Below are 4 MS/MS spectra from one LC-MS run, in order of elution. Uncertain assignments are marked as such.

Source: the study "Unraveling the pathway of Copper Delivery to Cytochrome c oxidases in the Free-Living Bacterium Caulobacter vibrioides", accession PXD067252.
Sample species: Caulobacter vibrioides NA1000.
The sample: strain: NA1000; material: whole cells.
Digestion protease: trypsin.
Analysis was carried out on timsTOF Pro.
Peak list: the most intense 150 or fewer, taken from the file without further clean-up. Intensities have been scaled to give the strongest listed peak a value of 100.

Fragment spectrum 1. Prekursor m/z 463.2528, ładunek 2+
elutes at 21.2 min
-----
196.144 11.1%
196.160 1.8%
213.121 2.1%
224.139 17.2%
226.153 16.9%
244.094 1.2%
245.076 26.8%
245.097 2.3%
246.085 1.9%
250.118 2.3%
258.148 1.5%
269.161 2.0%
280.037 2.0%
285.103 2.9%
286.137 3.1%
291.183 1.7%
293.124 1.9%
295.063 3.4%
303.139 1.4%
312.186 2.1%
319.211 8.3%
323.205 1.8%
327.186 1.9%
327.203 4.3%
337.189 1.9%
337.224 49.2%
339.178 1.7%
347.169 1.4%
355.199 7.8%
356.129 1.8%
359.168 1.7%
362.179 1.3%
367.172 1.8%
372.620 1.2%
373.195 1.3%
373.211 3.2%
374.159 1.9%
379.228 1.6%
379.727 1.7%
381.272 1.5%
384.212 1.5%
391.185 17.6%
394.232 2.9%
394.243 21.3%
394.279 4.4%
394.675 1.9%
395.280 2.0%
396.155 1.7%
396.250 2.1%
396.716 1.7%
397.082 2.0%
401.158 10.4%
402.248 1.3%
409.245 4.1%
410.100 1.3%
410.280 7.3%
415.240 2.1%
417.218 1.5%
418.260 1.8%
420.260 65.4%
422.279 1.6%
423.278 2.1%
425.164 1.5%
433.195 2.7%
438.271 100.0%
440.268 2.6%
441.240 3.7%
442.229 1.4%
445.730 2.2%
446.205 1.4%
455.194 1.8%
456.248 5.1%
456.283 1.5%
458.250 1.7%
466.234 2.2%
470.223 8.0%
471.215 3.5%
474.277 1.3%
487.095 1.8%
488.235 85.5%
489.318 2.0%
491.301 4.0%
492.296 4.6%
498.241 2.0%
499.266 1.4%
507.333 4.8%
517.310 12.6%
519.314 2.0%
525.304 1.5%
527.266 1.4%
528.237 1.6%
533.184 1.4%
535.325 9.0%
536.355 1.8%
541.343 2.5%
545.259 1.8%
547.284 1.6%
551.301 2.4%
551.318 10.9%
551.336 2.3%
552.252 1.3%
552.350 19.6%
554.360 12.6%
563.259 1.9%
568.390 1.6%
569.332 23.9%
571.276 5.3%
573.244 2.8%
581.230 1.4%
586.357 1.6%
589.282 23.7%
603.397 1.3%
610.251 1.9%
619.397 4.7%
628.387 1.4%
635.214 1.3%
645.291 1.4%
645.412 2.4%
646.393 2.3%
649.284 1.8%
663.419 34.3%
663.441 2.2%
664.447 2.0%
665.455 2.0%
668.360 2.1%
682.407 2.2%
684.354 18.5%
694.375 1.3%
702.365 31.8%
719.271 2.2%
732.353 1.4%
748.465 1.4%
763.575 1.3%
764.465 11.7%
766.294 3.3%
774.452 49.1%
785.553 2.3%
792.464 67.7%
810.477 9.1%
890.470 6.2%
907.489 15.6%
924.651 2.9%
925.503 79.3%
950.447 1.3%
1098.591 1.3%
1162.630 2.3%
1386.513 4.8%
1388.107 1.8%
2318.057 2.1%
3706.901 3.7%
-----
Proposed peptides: not identified

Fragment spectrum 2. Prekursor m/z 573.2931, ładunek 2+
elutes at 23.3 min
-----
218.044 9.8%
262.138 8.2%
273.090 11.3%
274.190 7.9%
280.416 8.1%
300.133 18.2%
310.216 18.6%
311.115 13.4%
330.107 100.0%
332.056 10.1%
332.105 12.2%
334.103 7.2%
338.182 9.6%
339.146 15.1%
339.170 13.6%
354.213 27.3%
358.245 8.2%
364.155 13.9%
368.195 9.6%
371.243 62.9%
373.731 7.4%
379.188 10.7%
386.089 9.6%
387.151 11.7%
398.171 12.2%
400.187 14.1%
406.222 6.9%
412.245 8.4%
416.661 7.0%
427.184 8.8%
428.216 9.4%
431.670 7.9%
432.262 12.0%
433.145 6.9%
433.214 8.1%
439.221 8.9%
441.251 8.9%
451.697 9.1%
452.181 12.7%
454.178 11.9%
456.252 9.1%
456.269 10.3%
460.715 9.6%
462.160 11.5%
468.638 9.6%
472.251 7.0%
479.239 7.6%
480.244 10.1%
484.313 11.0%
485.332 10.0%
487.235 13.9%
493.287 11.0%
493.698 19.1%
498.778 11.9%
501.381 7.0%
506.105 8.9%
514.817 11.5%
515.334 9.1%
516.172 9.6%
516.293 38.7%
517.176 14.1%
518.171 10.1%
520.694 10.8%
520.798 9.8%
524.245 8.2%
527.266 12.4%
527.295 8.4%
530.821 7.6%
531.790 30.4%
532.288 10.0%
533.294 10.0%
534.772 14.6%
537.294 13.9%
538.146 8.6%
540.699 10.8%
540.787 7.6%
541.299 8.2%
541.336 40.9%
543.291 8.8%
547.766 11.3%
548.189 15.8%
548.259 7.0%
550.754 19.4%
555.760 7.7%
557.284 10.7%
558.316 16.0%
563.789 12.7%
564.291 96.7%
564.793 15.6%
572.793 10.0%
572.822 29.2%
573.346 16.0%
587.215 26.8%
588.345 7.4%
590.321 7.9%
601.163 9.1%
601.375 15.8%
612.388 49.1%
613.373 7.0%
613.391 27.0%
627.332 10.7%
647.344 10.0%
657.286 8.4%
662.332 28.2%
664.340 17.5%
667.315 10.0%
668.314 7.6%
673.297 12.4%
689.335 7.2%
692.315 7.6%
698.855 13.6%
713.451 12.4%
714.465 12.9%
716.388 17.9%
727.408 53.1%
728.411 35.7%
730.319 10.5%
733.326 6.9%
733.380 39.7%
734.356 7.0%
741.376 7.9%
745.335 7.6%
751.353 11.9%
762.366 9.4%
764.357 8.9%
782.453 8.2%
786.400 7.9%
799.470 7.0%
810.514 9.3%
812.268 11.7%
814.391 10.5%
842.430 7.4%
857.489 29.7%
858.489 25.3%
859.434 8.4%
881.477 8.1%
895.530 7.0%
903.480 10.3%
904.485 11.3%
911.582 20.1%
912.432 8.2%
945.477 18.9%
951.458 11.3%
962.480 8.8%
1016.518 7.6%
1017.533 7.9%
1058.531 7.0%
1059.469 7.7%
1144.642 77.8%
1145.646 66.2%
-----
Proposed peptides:
1. QAM[Oxidation]ADAGIPVR isolated at M+1 (99%)
Calculated monoisotopic mass: 1143.5706 Da; Protein match: Imidazole glycerol phosphate synthase subunit HisF (hisF, B8GW15); Stretches of unproven order: M3-A4, V10-R11
Peak identities: 274.19 -> y2; 371.24 -> y3; 484.31 -> y4; 541.34 -> y5; 612.39 -> y6; 727.41 -> y7; 945.48 -> y9; 1016.52 -> y10; 354.21 -> y3-NH3; 881.48 -> y9-CH4SO; 330.11 -> b3-NH3; 516.17 -> b5-NH3; 587.22 -> b6-NH3; 563.79 -> precursor-H2O^2; 572.79 -> precursor^2; 517.18 -> b5-NH3+i; 564.29 -> precursor-H2O^2+i; 564.79 -> precursor-H2O^2+2i; 613.39 -> y6+i; 728.41 -> y7+i

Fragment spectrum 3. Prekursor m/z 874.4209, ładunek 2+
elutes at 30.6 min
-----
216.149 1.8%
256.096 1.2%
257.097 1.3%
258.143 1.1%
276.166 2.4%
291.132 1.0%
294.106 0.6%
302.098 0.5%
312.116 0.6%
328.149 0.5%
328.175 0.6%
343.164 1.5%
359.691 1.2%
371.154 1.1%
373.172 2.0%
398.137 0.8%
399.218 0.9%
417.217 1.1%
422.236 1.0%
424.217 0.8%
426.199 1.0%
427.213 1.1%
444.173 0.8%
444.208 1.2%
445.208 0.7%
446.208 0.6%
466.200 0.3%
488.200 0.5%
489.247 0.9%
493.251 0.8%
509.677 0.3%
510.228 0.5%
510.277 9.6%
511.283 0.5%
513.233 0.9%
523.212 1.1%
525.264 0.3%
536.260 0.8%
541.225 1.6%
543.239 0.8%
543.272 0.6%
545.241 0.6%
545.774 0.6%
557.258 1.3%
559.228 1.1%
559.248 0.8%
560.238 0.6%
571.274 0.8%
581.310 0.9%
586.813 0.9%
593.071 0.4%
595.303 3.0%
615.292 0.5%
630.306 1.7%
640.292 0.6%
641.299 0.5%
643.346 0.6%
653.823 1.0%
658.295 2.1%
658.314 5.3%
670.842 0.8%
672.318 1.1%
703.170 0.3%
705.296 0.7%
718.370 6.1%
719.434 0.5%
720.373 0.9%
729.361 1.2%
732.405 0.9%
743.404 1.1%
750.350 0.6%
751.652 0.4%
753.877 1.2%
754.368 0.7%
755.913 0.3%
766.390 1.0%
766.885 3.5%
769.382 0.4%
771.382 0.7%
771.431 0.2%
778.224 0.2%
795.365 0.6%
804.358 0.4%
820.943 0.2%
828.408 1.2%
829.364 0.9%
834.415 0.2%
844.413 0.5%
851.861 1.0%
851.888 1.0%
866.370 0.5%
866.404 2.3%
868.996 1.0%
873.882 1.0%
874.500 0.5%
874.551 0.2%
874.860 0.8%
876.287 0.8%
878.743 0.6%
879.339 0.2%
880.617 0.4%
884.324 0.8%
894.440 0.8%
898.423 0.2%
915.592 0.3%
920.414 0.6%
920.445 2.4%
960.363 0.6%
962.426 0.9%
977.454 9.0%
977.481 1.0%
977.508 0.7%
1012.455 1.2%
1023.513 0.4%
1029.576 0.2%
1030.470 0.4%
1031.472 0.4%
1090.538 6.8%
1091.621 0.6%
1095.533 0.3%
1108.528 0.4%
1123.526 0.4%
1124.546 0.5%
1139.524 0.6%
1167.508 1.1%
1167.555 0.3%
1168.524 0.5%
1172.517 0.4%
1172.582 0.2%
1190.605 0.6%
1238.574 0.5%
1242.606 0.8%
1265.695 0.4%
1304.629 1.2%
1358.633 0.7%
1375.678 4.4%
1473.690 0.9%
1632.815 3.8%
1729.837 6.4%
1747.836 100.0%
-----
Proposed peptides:
1. DTGVADVIGSDHAPHTR (99%)
Calculated monoisotopic mass: 1746.8285 Da; Precursor error: -0.7 ppm; Protein match: Dihydroorotase (CCNA_00392, A0A0H3C5S1); Termini: one end was not made by the enzyme; Stretches of unproven order: G3-V4, S10-D11, P14-H15, T16-R17
Peak identities: 276.17 -> y2; 510.28 -> y4; 581.31 -> y5; 718.37 -> y6; 920.45 -> y8; 977.45 -> y9; 1090.54 -> y10; 545.77 -> y10^2; 595.30 -> y11^2; 1304.63 -> y12; 1375.68 -> y13; 766.39 -> y15^2; 1632.82 -> y16; 373.17 -> b4; 444.21 -> b5; 559.23 -> b6; 658.31 -> b7; 771.38 -> b8; 828.41 -> b9; 1030.47 -> b11; 1167.51 -> b12; 1238.57 -> b13; 493.25 -> y4-NH3; 1172.58 -> y11-NH3; 1358.63 -> y13-NH3; 729.36 -> y14-NH3^2; 256.10 -> b3-H2O; 426.20 -> b5-H2O; 541.23 -> b6-H2O; 640.29 -> b7-H2O; 1012.46 -> b11-H2O; 630.31 -> a7; 1139.52 -> a12; 1747.84 -> precursor; 258.14 -> internal TGV; 445.21 -> b5+i; 511.28 -> y4+i; 1031.47 -> b11+i

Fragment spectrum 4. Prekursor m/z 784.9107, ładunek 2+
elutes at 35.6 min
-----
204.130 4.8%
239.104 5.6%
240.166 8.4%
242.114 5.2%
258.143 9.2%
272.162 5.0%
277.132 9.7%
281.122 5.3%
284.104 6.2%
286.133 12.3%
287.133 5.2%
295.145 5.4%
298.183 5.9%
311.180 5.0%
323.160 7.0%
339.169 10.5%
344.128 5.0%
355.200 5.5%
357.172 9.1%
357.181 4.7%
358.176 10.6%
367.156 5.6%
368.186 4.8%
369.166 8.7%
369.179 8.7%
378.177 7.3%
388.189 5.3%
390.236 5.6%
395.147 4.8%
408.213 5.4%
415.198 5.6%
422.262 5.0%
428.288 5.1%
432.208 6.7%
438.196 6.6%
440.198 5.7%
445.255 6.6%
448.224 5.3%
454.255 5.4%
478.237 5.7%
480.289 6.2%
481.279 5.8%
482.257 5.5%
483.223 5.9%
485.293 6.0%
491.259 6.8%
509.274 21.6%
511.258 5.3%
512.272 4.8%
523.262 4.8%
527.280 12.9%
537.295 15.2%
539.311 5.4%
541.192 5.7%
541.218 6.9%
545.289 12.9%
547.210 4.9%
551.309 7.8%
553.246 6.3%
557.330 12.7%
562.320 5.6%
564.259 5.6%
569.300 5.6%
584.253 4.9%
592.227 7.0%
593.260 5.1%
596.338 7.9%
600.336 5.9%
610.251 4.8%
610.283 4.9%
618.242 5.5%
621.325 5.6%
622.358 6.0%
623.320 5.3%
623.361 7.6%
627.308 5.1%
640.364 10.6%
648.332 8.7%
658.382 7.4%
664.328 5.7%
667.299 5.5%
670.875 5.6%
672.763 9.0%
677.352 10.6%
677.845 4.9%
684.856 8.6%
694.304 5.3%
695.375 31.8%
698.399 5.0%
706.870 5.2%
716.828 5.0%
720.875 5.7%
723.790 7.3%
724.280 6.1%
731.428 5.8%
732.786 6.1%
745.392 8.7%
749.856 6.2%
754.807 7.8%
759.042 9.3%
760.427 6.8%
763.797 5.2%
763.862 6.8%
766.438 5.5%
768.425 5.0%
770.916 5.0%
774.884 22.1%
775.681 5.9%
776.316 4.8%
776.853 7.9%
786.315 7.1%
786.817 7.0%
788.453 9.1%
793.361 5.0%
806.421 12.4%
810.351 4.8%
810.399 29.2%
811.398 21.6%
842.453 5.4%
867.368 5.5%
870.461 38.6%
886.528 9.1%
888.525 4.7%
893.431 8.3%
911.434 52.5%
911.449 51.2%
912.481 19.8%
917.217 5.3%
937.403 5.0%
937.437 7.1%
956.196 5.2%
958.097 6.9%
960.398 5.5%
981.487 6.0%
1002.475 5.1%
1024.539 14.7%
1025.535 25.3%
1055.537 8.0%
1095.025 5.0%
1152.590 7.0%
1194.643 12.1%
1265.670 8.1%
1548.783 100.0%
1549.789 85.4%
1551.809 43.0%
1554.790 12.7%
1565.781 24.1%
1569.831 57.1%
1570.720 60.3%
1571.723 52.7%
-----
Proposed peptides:
1. TTTAGLITN[Deamidated]GTFSGVK (99%)
Calculated monoisotopic mass: 1567.8094 Da; Precursor error: -1.6 ppm; Protein match: TonB-dependent maltose outer membrane transporter malA (malA, A0A0H3C8W8); Stretches of unproven order: G10-T11, S13-K16
Peak identities: 390.24 -> y4; 537.30 -> y5; 695.38 -> y7; 810.40 -> y8; 911.45 -> y9; 1024.54 -> y10; 1194.64 -> y12; 1265.67 -> y13; 432.21 -> b5; 545.29 -> b6; 658.38 -> b7; 621.33 -> y6-NH3; 677.35 -> y7-H2O; 793.36 -> y8-NH3; 893.43 -> y9-H2O; 357.17 -> b4-H2O; 527.28 -> b6-H2O; 640.36 -> b7-H2O; 811.40 -> y8+i